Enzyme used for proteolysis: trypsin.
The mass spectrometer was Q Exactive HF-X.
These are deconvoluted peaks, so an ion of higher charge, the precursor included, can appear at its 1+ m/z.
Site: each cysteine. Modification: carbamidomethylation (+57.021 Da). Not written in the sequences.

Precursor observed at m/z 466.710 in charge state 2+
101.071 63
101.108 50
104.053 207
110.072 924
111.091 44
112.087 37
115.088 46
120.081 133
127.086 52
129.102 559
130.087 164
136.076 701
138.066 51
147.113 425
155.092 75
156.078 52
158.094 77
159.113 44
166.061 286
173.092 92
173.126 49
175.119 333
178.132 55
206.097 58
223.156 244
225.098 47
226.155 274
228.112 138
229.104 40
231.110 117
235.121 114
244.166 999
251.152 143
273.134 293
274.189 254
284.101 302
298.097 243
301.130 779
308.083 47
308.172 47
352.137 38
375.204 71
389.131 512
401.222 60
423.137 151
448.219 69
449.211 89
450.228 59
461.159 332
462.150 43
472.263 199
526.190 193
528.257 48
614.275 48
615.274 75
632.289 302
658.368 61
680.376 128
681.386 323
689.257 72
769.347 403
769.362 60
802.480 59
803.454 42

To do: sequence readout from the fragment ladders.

The precursor, m/z 466.710 with charge state 2+, has neutral mass 931.405 Da.

y series, reading in from the C-terminus, initial value water plus a proton (19.018):
y1 147.113: +128.095 = K
y2 244.166: +97.053 = P
y3 375.204: +131.038 = M
y4 472.263: +97.059 = P
y5 632.289: +160.026 = C(+57.02)
y6 769.347: +137.058 = H
End of the y ladder to MH+: 163.07 = Y

The b ladder begins at 1.007 (a proton) and is read from the N-terminus:
b2 301.130: +300.123 = a gap, perhaps H + Y, or N + W
b3 461.159: +160.029 = C(+57.02)
b5 689.257: +228.098 = a gap, perhaps D + L/I, or E + V, or M + P, or N + N
Last b -> MH+ - H2O (whole peptide): 225.15 = a gap, perhaps K + P

Peptide matched to the spectrum: YHCPMPK, computed mass 931.404 Da.

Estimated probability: 99%
Marked peaks: 244.166: y2 | 110.072: immonium H | 301.130: b2 | 136.076: immonium Y | 129.102: y1-18 | 389.131: int(CPM) | 147.113: y1 | 769.347: y6 | 461.159: b3 | 632.289: y5 | 273.134: a2 | 226.155: y2-18 | 298.097: int(HC) | 104.053: immonium M | 472.263: y4 | 526.190: int(HCPM) | 130.087: y1-17 | 615.274: y5-17 | 689.257: b5 | 375.204: y3 | 101.108: immonium K